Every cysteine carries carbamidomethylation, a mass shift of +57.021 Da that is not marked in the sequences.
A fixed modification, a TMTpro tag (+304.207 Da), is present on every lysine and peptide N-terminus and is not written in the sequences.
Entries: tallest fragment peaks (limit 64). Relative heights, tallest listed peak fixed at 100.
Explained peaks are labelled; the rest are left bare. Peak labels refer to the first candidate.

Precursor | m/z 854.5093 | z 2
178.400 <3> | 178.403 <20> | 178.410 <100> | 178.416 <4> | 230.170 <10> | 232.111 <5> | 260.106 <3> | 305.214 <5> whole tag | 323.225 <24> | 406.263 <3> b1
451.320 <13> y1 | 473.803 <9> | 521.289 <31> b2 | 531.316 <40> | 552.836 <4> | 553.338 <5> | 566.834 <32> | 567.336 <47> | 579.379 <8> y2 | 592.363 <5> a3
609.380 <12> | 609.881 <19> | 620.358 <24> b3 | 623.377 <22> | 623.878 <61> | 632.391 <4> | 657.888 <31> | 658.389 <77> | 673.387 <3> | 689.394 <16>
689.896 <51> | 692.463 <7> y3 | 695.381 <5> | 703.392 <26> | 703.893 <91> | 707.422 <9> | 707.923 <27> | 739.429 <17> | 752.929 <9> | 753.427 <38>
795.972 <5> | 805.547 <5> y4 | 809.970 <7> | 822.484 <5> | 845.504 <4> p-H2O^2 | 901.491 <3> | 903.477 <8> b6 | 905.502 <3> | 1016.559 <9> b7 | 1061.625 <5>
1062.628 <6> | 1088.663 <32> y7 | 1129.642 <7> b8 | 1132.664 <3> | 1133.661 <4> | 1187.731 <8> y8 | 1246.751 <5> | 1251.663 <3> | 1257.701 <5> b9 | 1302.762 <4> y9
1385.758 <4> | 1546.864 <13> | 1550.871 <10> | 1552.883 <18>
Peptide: TDVPGELLQK
ID confidence: 99%
Other possibilities: nothing close
Chemical formula: C64[13C]14H132N14[15N]4O23; Theoretical neutral mass: 1707.0064 Da; Precursor mass error: -1.4 ppm; Share of listed intensity explained: 16%; Bond coverage: 7 of 9; Protein match: DNA repair protein XRCC3 (XRCC3, O43542); Location: 163-172; Observed mass: 1707.004 Da; Order not fixed by the main ion series: P4-E6

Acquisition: Origin (species): Homo sapiens. The sample: strain: HCT116; material: cell lysate; extract: soluble fraction after 48-58 °C heat gradient; multiplexed treatments: water control, O-acetyl-ADP-ribose, ADP-ribose, nicotinamide, NAD, AMP (1 mM each). Digestion was done with trypsin. Which instrument and fragmentation? Orbitrap Fusion Lumos and HCD.